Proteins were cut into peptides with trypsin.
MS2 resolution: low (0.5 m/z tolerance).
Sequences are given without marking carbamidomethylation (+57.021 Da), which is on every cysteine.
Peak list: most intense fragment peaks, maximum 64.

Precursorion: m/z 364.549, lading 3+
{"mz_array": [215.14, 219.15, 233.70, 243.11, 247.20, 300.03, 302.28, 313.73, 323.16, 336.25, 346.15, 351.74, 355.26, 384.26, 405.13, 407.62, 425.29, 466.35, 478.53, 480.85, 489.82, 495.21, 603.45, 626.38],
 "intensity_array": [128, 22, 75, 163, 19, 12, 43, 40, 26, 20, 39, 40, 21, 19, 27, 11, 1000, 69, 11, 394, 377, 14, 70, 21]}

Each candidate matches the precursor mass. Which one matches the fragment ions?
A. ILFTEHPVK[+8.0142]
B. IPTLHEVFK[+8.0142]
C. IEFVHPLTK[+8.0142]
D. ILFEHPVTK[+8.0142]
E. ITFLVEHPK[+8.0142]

Pick C, IEFVHPLTK[+8.0142]. Match counts for b and y ions: 2 for A, 4 for B, 10 for C, 2 for D and 2 for E.

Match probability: 0.99
Labelled peaks:
  215.14 a2
  233.70 y4++
  243.11 b2
  302.28 y5++
  313.73 b5++
  351.74 y6++
  425.29 y7++
  466.35 y4
  480.85 y8-H2O++
  489.82 y8++
  603.45 y5
  626.38 b5